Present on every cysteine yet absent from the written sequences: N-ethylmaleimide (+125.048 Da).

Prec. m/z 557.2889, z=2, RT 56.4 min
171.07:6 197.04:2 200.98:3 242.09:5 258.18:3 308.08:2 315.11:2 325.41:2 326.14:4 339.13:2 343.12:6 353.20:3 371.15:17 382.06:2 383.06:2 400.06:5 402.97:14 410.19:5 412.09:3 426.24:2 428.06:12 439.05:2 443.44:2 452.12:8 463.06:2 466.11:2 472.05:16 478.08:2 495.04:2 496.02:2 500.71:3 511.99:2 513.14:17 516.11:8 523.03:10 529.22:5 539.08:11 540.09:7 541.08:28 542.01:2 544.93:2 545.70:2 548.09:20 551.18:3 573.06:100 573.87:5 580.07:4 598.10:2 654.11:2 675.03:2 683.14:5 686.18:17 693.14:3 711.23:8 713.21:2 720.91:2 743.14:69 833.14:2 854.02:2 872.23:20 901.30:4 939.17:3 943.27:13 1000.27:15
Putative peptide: LGAEGIGLCR [99%]
Chemical formula: C47H80N14O15S
Theoretical neutral mass: 1112.5648 Da
Cleavages seen: 9 of 9
Residues whose order the peaks leave open: none
Labelled peaks: 402.97 (y2); 516.11 (y3); 573.06 (y4); 686.18 (y5); 743.14 (y6); 872.23 (y7); 943.27 (y8); 472.05 (y8++); 1000.27 (y9); 500.71 (y9++); 171.07 (b2); 242.09 (b3); 371.15 (b4); 428.06 (b5); 541.08 (b6); 598.10 (b7); 711.23 (b8); 939.17 (b9); 523.03 (b6-H2O); 580.07 (b7-H2O); 693.14 (b8-H2O); 400.06 (a5); 513.14 (a6); 548.09 (prec-H2O++); 542.01 (b6 13C); 573.87 (y4 13C)

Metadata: Protease used: trypsin. Measured on Orbitrap Fusion Lumos (CID). Fragment m/z values are accurate only to about 0.5.